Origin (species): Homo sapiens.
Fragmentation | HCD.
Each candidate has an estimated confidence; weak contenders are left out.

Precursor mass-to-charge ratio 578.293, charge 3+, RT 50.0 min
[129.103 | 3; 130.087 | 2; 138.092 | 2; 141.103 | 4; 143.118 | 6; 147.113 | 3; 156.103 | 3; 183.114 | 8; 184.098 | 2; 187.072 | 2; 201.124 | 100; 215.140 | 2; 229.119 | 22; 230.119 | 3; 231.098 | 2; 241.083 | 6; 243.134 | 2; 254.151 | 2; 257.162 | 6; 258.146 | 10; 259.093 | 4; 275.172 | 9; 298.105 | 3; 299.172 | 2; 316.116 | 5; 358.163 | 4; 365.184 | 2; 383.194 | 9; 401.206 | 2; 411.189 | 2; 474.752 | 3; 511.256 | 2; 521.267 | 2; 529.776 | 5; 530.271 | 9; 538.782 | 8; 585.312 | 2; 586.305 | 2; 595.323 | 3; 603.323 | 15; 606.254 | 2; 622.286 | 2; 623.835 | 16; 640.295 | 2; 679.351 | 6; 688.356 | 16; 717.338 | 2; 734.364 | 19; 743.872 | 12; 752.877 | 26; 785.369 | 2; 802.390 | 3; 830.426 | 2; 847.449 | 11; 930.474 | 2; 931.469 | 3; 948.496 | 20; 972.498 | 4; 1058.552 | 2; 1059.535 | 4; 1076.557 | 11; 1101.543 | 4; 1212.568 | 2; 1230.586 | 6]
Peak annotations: 603.32 -> y4, 734.36 -> y5, 847.45 -> y6, 948.50 -> y7, 474.75 -> y7²⁺, 1076.56 -> y8, 538.78 -> y8²⁺, 595.32 -> y9²⁺, 623.84 -> y10²⁺, 688.36 -> y11²⁺, 752.88 -> y12²⁺, 229.12 -> b2, 358.16 -> b3, 785.37 -> b7, 243.13 -> y2-H2O, 585.31 -> y4-H2O, 586.31 -> y4-NH3, 717.34 -> y5-NH3, 830.43 -> y6-NH3, 931.47 -> y7-NH3, 1058.55 -> y8-H2O, 1059.54 -> y8-NH3, 529.78 -> y8-H2O²⁺, 530.27 -> y8-NH3²⁺, 679.35 -> y11-H2O²⁺, 743.87 -> y12-H2O²⁺, 201.12 -> a2, 187.07 -> int(EG), 215.14 -> int(TL), 231.10 -> int(EE-CO), 241.08 -> int(EE-H2O), 259.09 -> int(EE), 298.11 -> int(EEG-H2O), 299.17 -> int(GIQ), 316.12 -> int(EEG)
Possible identities: {"DLEEGIQTLMWRLE": 0.99}
PTMs: none
Molecular formula: C76H121N19O25S
Calculated monoisotopic mass: 1731.8502 Da
Bonds covered: 9 of 13
Organism: Homo sapiens
Precursor neutral mass: 1731.857 Da
Residues the ladder does not order: D1-L2, W11-E14